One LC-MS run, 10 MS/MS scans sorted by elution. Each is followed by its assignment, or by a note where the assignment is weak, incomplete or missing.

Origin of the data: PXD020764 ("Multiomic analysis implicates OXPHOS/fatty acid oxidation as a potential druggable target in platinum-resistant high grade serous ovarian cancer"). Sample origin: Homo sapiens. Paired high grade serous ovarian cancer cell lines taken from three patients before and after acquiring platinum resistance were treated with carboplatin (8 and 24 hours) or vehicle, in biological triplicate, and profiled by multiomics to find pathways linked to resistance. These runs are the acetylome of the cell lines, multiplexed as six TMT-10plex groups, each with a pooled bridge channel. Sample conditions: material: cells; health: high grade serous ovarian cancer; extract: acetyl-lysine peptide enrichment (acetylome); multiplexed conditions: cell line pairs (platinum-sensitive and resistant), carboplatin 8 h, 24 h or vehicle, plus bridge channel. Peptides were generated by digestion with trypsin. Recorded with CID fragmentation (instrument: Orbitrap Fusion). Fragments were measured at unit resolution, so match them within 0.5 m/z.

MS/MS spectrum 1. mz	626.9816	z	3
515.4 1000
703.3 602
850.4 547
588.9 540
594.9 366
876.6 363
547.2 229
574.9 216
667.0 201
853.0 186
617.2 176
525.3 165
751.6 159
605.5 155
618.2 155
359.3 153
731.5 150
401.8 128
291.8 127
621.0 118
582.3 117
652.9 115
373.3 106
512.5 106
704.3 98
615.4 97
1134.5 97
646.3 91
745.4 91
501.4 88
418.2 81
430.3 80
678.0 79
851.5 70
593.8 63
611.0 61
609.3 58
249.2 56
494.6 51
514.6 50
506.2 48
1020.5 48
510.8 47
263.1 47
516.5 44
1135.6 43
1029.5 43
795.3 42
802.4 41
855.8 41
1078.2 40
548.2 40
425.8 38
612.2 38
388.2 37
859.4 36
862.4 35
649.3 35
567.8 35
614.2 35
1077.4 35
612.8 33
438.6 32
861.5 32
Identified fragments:
b8²⁺: 515.4
y6: 703.3
y7: 850.4
b9²⁺: 588.9
y4: 547.2
b11²⁺: 667.0
b14²⁺: 853.0
b10²⁺: 617.2
b3: 525.3
b12²⁺: 731.5
b6²⁺: 401.8
b4²⁺: 291.8
parent-H2O³⁺: 621.0
b4: 582.3
b5²⁺: 373.3
y6 iso1: 704.3
y10: 1134.5
y5: 646.3
b5: 745.4
y3: 418.2
b7²⁺: 430.3
y12²⁺: 678.0
y7 iso1: 851.5
b8-H2O²⁺: 506.2
y8: 1020.5
y8²⁺: 510.8
y10 iso1: 1135.6
b8: 1029.5
b13²⁺: 795.3
b6: 802.4
y4 iso1: 548.2
y7²⁺: 425.8
b2: 388.2
b7: 859.4
y11²⁺: 649.3
y10²⁺: 567.8
y9: 1077.4
Candidate peptides:
* (+229.16)-ASHGYGGK(+42.01)FGVEQDR (confidence 99%)
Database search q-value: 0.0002 | Protein's organism: Homo sapiens | Order taken from the database: A1-S2

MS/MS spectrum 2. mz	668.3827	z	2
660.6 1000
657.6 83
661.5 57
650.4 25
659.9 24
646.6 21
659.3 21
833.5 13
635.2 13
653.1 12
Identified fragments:
parent-H2O²⁺: 659.3
b6: 833.5
Candidate peptides:
* (+229.16)-TGFQAVTGK(+42.01)R (confidence 60%)
* anything else (confidence 40%)

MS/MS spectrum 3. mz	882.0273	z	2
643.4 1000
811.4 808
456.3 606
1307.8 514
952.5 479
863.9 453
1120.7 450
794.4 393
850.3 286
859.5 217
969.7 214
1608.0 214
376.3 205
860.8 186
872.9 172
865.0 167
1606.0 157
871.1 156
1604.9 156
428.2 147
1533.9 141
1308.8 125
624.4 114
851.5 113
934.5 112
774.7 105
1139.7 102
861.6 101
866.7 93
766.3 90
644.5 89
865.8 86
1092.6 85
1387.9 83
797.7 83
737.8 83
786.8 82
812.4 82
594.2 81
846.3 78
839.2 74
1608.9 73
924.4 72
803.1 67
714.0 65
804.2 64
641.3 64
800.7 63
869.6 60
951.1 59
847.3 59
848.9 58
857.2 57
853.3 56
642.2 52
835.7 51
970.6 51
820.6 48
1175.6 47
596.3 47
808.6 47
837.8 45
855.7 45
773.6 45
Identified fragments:
y3: 643.4
y5: 811.4
b7: 952.5
b9: 1120.7
b5: 794.4
y7: 969.7
y1: 376.3
parent-H2O²⁺: 872.9
b7-H2O: 934.5
y3 iso1: 644.5
a9: 1092.6
b11: 1387.9
y5 iso1: 812.4
y7 iso1: 970.6
Candidate peptides:
* (+42.01)-PEPAK(+229.16)SAPAPK(+42.01)K(+229.16) (confidence 98%)
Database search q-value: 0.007 | Order taken from the database: P1-K5, S6-A7, P8-A9, P10-K11

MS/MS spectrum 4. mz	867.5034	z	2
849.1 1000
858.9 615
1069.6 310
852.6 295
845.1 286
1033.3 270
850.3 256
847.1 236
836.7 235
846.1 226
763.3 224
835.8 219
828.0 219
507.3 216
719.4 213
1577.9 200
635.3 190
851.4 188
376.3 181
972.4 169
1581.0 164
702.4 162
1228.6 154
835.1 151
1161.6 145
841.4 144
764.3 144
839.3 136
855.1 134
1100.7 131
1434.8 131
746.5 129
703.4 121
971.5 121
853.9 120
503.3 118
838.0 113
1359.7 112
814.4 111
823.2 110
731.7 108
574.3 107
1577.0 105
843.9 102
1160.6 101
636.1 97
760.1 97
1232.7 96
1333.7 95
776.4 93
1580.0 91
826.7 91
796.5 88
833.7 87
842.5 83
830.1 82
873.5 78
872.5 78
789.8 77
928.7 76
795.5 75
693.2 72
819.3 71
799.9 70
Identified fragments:
parent-H2O²⁺: 858.9
y4: 763.3
y2: 507.3
y3: 635.3
y1: 376.3
b5: 702.4
y4 iso1: 764.3
b7: 971.5
b3: 503.3
b4: 574.3
y7: 1160.6
y3 iso1: 636.1
b6: 872.5
Candidate peptides:
* (+229.16)-ATTAQK(+42.01)VQQMK(+229.16) (confidence 99%)
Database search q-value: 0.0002 | Protein's organism: Homo sapiens | Order taken from the database: A1-T3

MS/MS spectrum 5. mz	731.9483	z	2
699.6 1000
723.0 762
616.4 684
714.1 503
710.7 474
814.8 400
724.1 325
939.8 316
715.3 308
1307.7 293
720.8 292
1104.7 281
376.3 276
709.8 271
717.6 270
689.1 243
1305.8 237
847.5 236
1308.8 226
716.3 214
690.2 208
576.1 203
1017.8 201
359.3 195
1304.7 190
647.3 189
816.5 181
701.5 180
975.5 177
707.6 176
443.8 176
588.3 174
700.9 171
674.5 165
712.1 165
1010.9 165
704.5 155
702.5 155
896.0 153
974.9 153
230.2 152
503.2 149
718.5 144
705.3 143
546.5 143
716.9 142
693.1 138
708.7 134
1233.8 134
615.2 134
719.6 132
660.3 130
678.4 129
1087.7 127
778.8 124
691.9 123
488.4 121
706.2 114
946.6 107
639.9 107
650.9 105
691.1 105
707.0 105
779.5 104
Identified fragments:
parent-H2O²⁺: 723.0
b4: 616.4
y8: 1104.7
y1: 376.3
y5: 847.5
y7: 1017.8
b1: 359.3
b6: 816.5
a5: 701.5
a4: 588.3
b3: 503.2
y2: 546.5
b8 or y8-NH3: 1087.7
Candidate peptides:
* (+229.16)-ESGLISTK(+42.01)K(+229.16) (confidence 99%)
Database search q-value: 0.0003 | Protein's organism: Homo sapiens | Order taken from the database: I5-S6

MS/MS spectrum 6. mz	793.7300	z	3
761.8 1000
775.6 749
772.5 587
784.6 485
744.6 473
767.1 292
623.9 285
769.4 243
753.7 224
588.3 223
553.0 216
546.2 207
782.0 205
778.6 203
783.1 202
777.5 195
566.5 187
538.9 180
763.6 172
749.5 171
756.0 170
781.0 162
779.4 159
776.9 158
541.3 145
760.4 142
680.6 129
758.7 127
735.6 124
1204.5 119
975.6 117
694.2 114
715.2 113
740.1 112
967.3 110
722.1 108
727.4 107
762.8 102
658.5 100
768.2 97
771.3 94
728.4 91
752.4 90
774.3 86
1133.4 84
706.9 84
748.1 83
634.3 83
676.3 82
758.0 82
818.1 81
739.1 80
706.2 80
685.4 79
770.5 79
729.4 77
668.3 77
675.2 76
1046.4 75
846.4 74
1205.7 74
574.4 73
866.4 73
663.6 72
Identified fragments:
b8²⁺: 623.9
b7²⁺: 588.3
b6²⁺: 553.0
y11: 1204.5
y8: 975.6
y13²⁺: 706.9
b3: 634.3
y9: 1046.4
y7: 846.4
y11 iso1: 1205.7
Candidate peptides:
* (+229.16)-QFEK(+42.01)YHAASAEEQATIER (confidence 90%)
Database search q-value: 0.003 | Protein's organism: Homo sapiens | Order taken from the database: Q1-E3, K4-Y5, E12-R18

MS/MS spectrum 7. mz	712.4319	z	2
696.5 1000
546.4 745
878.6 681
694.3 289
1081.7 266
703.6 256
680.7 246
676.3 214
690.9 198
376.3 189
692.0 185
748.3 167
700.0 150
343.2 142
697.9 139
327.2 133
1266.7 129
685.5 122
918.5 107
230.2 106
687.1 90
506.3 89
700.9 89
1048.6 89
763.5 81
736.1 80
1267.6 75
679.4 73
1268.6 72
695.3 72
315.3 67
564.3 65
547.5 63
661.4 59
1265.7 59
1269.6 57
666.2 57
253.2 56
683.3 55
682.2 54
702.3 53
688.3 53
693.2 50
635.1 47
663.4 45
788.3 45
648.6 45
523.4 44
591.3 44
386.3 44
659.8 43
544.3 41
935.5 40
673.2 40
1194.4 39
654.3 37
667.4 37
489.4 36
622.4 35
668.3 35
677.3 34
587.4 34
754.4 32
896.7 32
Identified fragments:
y3: 546.4
b5: 878.6
y7: 1081.7
parent-H2O²⁺: 703.6
b3: 676.3
y1: 376.3
y5: 748.3
b1: 343.2
y6 or b6-NH3: 918.5
b2: 506.3
b7: 1048.6
b4: 763.5
a1: 315.3
y3 iso1: 547.5
y4: 661.4
b6: 935.5
y2: 489.4
b3 iso1: 677.3
Candidate peptides:
* (+229.16)-IYK(+42.01)SDGIK(+229.16) (confidence 99%)
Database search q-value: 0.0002 | Protein's organism: Homo sapiens | Order taken from the database: none

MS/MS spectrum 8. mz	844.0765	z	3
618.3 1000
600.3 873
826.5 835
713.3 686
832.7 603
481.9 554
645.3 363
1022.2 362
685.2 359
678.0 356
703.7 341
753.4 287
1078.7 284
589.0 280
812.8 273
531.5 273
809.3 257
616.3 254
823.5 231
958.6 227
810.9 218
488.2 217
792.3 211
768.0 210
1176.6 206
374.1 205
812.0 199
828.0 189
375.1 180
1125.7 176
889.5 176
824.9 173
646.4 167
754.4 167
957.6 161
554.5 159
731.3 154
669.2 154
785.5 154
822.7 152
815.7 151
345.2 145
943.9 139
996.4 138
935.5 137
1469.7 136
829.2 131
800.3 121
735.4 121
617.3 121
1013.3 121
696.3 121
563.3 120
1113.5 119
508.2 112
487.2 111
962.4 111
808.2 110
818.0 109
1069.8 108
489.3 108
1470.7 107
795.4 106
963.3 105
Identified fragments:
b5²⁺: 481.9
b3: 645.3
b14²⁺: 1022.2
y11²⁺: 678.0
b9²⁺: 703.7
y6: 753.4
b15²⁺: 1078.7
b7²⁺: 589.0
b6²⁺: 531.5
y5: 616.3
y4: 488.2
b4: 792.3
b10²⁺: 768.0
b7: 1176.6
b12²⁺: 889.5
b11²⁺: 824.9
b3 iso1: 646.4
y6 iso1: 754.4
b1: 345.2
y15²⁺: 943.9
y8: 996.4
y12: 1469.7
y12²⁺ or y6-H2O: 735.4
y9²⁺: 563.3
b2: 508.2
b5: 962.4
y12 iso1: 1470.7
Candidate peptides:
* (+229.16)-DYHFK(+42.01)VDNDENEHQLSLR (confidence 99%)
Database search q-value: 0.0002 | Protein's organism: Homo sapiens | Order taken from the database: N8-D9, S16-R18

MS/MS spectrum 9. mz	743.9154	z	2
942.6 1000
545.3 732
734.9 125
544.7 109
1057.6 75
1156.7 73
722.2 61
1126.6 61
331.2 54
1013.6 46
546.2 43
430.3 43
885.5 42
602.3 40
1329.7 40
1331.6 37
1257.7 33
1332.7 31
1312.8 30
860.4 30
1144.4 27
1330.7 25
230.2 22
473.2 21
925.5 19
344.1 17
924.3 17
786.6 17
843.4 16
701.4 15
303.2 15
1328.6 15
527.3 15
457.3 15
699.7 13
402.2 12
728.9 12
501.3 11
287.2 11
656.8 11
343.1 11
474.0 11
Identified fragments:
y8: 942.6
b3: 545.3
parent-H2O²⁺: 734.9
y9: 1057.6
y10: 1156.7
b9: 1126.6
b1: 331.2
b8: 1013.6
b3 iso1: 546.2
b2: 430.3
y7: 885.5
b4: 602.3
b10: 1312.8
Candidate peptides:
* (+229.16)-TVDGPSGK(+42.01)LWR (confidence 99%)
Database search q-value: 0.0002 | Protein's organism: Homo sapiens | Order taken from the database: P5-K8

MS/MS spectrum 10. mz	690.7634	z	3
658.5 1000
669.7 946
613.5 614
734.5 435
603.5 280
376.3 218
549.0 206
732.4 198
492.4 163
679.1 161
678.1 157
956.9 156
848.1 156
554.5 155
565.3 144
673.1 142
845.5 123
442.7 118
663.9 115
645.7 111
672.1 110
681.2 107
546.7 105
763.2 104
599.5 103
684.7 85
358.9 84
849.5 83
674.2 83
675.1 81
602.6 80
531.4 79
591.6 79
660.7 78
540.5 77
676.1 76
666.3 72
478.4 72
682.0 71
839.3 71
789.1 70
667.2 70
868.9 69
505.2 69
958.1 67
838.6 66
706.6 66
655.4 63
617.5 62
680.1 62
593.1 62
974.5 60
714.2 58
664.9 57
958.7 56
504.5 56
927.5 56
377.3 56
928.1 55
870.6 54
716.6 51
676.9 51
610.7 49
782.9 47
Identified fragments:
b8²⁺: 669.7
b7²⁺: 613.5
b9²⁺: 734.5
y3: 603.5
y1: 376.3
b6²⁺: 549.0
y4: 732.4
b5²⁺: 492.4
y10²⁺: 678.1
b11²⁺: 848.1
y5: 845.5
b10²⁺: 763.2
b2²⁺: 358.9
y1 iso1: 377.3
b2: 716.6
Candidate peptides:
* (+229.16)-K(+229.16)EPAVLELEGK(+42.01)K(+229.16) (confidence 99%)
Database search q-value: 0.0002 | Protein's organism: Homo sapiens | Order taken from the database: K1-E2, P3-V5